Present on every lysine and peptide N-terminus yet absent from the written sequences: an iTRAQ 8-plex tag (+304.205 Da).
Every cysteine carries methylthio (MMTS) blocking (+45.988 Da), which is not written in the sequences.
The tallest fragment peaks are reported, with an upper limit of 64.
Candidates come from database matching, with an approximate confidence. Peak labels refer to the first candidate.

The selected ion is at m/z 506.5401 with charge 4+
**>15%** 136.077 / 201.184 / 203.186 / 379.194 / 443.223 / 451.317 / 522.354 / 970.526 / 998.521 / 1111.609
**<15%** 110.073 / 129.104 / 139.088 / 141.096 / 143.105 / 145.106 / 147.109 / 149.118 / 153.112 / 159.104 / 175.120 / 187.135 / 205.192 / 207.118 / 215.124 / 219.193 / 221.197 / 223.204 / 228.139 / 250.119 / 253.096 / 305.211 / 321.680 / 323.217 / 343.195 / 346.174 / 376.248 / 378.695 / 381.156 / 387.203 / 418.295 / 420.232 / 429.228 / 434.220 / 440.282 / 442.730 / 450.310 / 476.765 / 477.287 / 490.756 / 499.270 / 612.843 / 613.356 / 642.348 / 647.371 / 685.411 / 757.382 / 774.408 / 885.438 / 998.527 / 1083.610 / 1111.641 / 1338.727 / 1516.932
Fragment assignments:
- y1, 451.317
- y2, 522.354
- y3, 685.411
- b1, 376.248
- b3, 642.348
- b3++, 321.680
- b4, 757.382
- b4++, 379.194
- b5, 885.438
- b5++, 443.223
- b6, 998.521
- b7, 1111.609
- b8++, 612.843
- b9, 1338.727
- b5-H2O++, 434.220
- b6-H2O++, 490.756
- a6, 970.526
- a7, 1083.610
- immonium H, 110.073
- immonium Y, 136.077
- cleaved tag, 305.211
Top candidate: AEHDQLLLNYAK (99%)
Mods: only the fixed ones | Error: -2.3 ppm | Cleavages seen: 10 of 11 | Measured neutral mass: 2022.131 Da | Order taken from the database: E2-H3

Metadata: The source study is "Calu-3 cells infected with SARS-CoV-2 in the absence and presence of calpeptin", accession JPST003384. The origin of the sample is Homo sapiens. Sample conditions: strain: Calu-3; material: cells. The peptides come from proteins digested with trypsin. Instrument | TripleTOF 5600.